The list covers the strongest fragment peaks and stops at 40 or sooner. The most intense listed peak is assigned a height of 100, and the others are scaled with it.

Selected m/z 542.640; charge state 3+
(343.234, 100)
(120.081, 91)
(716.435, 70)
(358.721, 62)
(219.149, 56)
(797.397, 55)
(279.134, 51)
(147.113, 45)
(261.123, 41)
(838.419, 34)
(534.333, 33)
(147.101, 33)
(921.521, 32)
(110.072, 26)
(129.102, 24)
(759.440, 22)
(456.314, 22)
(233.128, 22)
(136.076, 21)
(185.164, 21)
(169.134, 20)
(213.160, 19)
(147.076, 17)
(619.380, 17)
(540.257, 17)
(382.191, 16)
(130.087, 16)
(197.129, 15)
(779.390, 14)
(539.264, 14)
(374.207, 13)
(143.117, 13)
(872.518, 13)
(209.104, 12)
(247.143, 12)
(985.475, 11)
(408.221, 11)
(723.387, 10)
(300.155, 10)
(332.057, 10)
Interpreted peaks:
147.113,y1
343.234,y3
456.314,y4
619.380,y5
716.435,y6
358.721,y6²⁺
382.191,b3
540.257,b5
797.397,b8
129.102,y1-H2O
130.087,y1-NH3
779.390,b8-H2O
169.134,int PV-CO
197.129,int PV
209.104,int HA
233.128,int PY-CO
261.123,int PY
374.207,int LPY
110.072,imm. H
136.076,imm. Y
Best candidate: MLHASSLGLPYLPVK
Conf.: 99%
Molecular formula: C76H124N18O19S
Explained intensity: 55%
Bonds covered: 8 of 14
Order taken from the database: M1-H3, A4-S5, S6-G8, P13-V14

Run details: The digest was prepared with trypsin. Fragmentation was carried out by HCD, with Q Exactive HF as the instrument.